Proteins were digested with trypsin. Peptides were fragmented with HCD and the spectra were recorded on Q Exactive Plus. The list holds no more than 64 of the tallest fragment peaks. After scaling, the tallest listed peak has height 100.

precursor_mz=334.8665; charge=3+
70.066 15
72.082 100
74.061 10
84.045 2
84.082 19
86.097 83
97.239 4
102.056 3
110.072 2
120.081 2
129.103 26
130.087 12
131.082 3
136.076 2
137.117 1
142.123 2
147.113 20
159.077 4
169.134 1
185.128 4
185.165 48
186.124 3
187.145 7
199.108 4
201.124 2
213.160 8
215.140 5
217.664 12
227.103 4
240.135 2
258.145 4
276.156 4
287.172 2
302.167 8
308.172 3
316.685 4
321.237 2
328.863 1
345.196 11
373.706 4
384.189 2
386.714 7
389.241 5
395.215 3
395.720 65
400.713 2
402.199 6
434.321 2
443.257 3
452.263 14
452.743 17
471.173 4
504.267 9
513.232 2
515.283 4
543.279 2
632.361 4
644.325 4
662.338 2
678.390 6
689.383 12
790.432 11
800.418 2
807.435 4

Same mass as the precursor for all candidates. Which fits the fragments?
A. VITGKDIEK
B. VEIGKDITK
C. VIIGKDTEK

Answer: A

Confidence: 99%
Marked peaks: 72.08 = immonium V, 74.06 = y1++, 84.05 = immonium E-H2O, 84.08 = immonium K-NH3, 86.10 = immonium L/I, 102.06 = immonium E, 129.10 = y1-H2O, 130.09 = y1-NH3, 131.08 = internal-TG-CO, 147.11 = y1, 159.08 = internal-TG, 185.17 = a2, 186.12 = internal-GK, 187.15 = internal-IT-CO, 213.16 = b2, 215.14 = internal-IT, 258.15 = y2-H2O, 276.16 = y2, 287.17 = internal-TGK, 308.17 = y5-NH3++, 316.69 = y5++, 328.86 = precursor-H2O+++, 345.20 = y6++, 386.71 = y7-H2O++, 389.24 = y3, 395.72 = y7++, 402.20 = internal-TGKD, 443.26 = y8-H2O++, 452.26 = y8++, 504.27 = y4, 632.36 = y5, 689.38 = y6, 790.43 = y7